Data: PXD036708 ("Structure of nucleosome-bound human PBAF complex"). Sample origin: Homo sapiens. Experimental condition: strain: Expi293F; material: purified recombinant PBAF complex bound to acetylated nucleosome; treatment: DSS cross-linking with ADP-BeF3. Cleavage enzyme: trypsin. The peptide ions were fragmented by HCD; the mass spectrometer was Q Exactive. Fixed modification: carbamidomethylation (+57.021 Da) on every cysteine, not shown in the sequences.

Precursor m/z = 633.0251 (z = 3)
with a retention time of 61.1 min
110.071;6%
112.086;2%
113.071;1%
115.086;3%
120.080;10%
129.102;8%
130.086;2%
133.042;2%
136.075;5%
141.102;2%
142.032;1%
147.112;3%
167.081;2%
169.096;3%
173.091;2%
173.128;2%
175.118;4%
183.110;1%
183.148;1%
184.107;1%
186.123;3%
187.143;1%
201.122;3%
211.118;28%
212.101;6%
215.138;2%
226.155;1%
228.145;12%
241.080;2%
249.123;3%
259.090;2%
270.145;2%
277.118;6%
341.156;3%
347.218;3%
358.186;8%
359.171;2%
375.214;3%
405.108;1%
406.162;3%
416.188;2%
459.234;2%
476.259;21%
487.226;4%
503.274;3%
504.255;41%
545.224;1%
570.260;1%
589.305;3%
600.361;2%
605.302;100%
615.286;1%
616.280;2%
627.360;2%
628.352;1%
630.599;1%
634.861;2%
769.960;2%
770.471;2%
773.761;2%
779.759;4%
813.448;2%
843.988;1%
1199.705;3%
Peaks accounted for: 120.080: imm(F), 129.102: y1-H2O+, 212.101: b2+, 147.112: y1+, 341.156: b3-H2O+, 1199.705: y10+, 503.274: b9++, 359.171: b3+, 130.086: y1-NH3+, 769.960: y13++, 600.361: y10++, 627.360: parent-NH3+++, 112.086: imm(R-NH3), 570.260: b5+, 184.107: a2+
Putative peptide: PNFPNKPPLTFDIIRK
Reliability: 65%